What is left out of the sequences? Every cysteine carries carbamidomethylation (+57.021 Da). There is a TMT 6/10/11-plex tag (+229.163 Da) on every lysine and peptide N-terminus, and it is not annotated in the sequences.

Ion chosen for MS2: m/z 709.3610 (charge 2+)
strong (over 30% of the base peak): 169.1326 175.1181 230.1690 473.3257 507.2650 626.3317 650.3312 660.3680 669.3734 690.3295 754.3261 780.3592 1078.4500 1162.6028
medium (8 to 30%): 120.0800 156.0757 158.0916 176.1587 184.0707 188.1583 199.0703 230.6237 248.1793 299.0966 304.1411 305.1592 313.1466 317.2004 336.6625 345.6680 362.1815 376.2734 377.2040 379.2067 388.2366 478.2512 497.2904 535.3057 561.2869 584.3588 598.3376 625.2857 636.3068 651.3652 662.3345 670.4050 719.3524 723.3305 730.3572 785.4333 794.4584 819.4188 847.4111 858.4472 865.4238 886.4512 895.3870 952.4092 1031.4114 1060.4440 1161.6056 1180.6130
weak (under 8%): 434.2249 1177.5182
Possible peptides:
  SAFDS[Phospho]QPK [99%]
Modifications: phosphorylation on S5; Elemental formula: C54[13C]8H99N12[15N]2O21P; Precursor mass error: +1.3 ppm; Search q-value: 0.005; Protein's organism: Chlamydomonas reinhardtii; Order not fixed by the main ion series: S5-Q6
Annotated peaks: 120.08 is Imm-F; 230.17 is cleaved tag; 317.20 is b1; 376.27 is y1; 388.24 is b2; 473.33 is y2; 535.31 is b3; 584.36 is y3-NH3; 650.33 is b4; 660.37 is p-H3PO4^2; 670.41 is y4-H3PO4; 719.35 is b5-H3PO4; 785.43 is y5-H3PO4; 847.41 is b6-H3PO4

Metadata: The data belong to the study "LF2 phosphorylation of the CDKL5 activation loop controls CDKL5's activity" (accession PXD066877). Taxon: Chlamydomonas reinhardtii. Sample details: method: TMT 6-plex, Q Exactive Plus. Enzyme: trypsin. Fragmentation: HCD.